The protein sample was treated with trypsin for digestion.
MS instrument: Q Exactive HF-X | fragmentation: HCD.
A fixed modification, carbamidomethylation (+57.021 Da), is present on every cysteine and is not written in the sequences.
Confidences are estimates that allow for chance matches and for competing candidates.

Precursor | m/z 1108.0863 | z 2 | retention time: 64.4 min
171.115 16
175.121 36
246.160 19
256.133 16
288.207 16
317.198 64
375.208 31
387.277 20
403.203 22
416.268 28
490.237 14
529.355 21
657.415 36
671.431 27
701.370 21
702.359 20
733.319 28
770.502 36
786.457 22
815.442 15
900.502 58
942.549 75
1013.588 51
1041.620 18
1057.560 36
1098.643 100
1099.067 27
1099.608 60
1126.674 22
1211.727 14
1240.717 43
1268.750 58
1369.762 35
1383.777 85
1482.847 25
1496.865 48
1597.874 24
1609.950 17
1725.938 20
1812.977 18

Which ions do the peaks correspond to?
- y1 +R, 175.12
- y2 +A, 246.16
- y3 +A, 317.20
- y4 +V, 416.27
- y5 +L, 529.36
- y7 +GA, 657.42
- y8 +E, 786.46
- y9 +N, 900.50
- y10 +L, 1013.59
- y11 +L, 1126.67
- y12 +N, 1240.72
- y13 +E, 1369.76
- y14 +L, 1482.85
- y15 +D, 1597.87
- y17 +GA, 1725.94
- y18 +S, 1812.98
- y21^2+ +PGF, 1057.56
- b3 +TPG, 256.13
- b4 +F, 403.20
- b5 +S, 490.24
- b8 +GAD, 733.32
- a2, 171.12
- a4, 375.21

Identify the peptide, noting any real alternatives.
TPGFSGADLENLLNEGALVAAR
How sure: 99%

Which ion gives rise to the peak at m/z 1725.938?
The ion observed at m/z 1725.938 is y17. It represents the last 17 residues (GADLENLLNEGALVAAR), charge 1+.

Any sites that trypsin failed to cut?
None present.

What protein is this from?
ATP-dependent zinc metalloprotease FtsH (ftsH, A0A1D2KGM4, Brochothrix thermosphacta), residues 373 to 394.